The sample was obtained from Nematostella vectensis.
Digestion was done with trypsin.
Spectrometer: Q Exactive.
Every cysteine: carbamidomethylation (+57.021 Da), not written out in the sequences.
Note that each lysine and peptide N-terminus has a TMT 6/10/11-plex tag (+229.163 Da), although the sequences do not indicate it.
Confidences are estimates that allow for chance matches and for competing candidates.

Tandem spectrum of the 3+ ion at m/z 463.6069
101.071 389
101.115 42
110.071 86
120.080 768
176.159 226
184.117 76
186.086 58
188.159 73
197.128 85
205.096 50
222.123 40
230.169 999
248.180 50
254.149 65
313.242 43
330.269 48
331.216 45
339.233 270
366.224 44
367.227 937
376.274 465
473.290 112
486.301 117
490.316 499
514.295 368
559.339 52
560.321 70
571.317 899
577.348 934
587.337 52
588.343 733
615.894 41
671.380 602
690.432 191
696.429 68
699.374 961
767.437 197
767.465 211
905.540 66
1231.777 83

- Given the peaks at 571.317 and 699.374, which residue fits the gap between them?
  gap=128.057; residue=glutamine (Q); residue mass=128.059

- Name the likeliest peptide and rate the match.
  HFGQLSNK
Conf.: 0.99

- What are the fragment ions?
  [(101.071, "imm. Q"), (110.071, "imm. H"), (120.080, "imm. F"), (184.117, "b1(2+)"), (186.086, "internal-GQ"), (205.096, "internal-FG"), (230.169, "whole tag"), (339.233, "a1"), (367.227, "b1"), (376.274, "y1"), (473.290, "y2-17"), (486.301, "a2"), (490.316, "y2"), (514.295, "b2"), (559.339, "y3-18"), (560.321, "y3-17"), (571.317, "b3"), (577.348, "y3"), (671.380, "a4"), (690.432, "y4"), (699.374, "b4")]

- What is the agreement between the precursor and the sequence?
  With a calculated m/z of 463.6065, the error comes to +0.8 ppm.

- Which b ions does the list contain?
  b1, b2, b3 and b4.

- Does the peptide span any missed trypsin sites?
  It has none.

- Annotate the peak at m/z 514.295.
  What appears at m/z 514.295 is b2, namely the first 2 residues (HF), charge 1+.